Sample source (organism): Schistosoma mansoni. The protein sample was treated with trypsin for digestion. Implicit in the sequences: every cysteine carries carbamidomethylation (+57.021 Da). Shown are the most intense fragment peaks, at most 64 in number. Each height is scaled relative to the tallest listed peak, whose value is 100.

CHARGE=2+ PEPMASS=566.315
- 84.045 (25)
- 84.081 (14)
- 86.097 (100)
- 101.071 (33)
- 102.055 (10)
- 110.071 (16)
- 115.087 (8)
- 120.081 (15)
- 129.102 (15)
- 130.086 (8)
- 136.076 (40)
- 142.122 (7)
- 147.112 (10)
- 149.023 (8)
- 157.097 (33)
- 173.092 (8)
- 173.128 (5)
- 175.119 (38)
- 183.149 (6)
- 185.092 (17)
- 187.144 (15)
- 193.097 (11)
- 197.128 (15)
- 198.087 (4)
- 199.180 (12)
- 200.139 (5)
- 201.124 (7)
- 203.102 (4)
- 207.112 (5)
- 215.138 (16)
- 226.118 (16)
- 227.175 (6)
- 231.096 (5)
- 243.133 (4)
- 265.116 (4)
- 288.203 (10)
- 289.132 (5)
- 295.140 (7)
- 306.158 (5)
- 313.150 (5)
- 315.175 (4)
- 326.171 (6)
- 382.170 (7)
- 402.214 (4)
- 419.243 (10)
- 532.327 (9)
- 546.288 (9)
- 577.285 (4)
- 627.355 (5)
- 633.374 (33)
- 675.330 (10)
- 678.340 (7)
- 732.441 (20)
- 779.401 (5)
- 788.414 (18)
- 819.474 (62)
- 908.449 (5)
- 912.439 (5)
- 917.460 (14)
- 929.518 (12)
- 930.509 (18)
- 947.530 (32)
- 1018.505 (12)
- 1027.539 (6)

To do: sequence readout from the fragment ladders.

Precursor m/z = 566.315, charge = 2+, neutral mass = 1130.615 Da.

y ions read from the C-terminal end; the starting point is water plus a proton (19.018):
y1 175.119: +156.101 = R
y2 306.158: +131.039 = M
y3 419.243: +113.085 = L/I
y4 532.327: +113.084 = L/I
y5 633.374: +101.047 = T
y6 732.441: +99.067 = V
y7 819.474: +87.033 = S
y8 947.530: +128.056 = Q
From the end of the y ladder to the whole peptide (MH+): 184.09 = a gap that could be P + S

With a proton (1.007) as the starting point, the b ladder from the N-terminus reads:
b2 185.092: +184.085 = a gap that could be P + S
b3 313.150: +128.058 = Q

Putting the steps together: [gap 184.085]QSVTLLMR. This is not a full sequence. Mass does not tell L from I, so L stands for either.

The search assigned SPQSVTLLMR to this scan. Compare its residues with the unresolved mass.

SP accounts for the 184.085 gap (calc. 184.085).
The whole peptide comes to 1130.612 Da, against 1130.615 measured.

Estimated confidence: 99%
Peak identities:
imm. L/I	86.097
y7	819.474
y1	175.119
y5	633.374
imm. Q	101.071
a2	157.097
y8	947.530
imm. Q-NH3	84.045
y6	732.441
y8-NH3	930.509
b2	185.092
internal-TL	215.138
internal-PQ	226.118
internal-TL-H2O	197.128
internal-TL-CO	187.144
internal-LL-CO	199.180
y8-H2O	929.518
y3	419.243
y4	532.327
b3-H2O	295.140
b4-H2O	382.170
internal-VT	201.124
internal-LL	227.175
y2	306.158
b3	313.150
y2-NH3	289.132
internal-VT-CO	173.128
y3-NH3	402.214